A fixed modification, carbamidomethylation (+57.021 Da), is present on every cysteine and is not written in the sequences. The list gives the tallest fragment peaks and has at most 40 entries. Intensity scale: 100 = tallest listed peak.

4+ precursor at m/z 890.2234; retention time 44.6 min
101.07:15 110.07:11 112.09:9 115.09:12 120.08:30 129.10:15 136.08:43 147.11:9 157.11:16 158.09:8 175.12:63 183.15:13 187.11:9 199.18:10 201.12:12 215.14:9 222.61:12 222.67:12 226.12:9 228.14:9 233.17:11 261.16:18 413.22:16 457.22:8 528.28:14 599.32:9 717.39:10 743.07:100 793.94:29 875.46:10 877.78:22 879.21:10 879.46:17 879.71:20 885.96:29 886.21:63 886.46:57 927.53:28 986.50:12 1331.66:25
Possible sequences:
1. RELEAYQQVVDQQLRDVSPGYRPITVSPGTR	toss-up
Peaks accounted for: 743.07 (y20^3+) | 175.12 (y1) | 886.21 (precursor-NH3^4+ iso1) | 886.46 (precursor-NH3^4+ iso2) | 136.08 (imm. Y) | 885.96 (precursor-NH3^4+) | 793.94 (y15^2+) | 927.53 (y9) | 1331.66 (b11) | 877.78 (b22^3+) | 413.22 (y4-NH3) | 157.11 (y1-H2O) | 101.07 (imm. Q) | 528.28 (b4) | 201.12 (int TV) | 986.50 (b16^2+) | 717.39 (y7) | 215.14 (int IT) | 112.09 (imm. R-NH3) | 187.11 (int VS) | 599.32 (b5) | 228.14 (int QV) | 158.09 (y1-NH3)

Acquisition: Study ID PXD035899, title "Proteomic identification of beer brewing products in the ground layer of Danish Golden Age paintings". Canvas samples extracted in GuHCl/TCEP/CAA/Tris at 80°C, LysC then trypsin digestion, C18 stage-tip cleanup; nanoLC C18 77 min gradient, DDA on Q Exactive HF (pilot top12, main top10) or Q Exactive HF-X. Sample conditions: material: painting ground layer (canvas). Proteolysis was carried out with trypsin. Tandem mass spectra were obtained on Q Exactive HF by means of HCD fragmentation.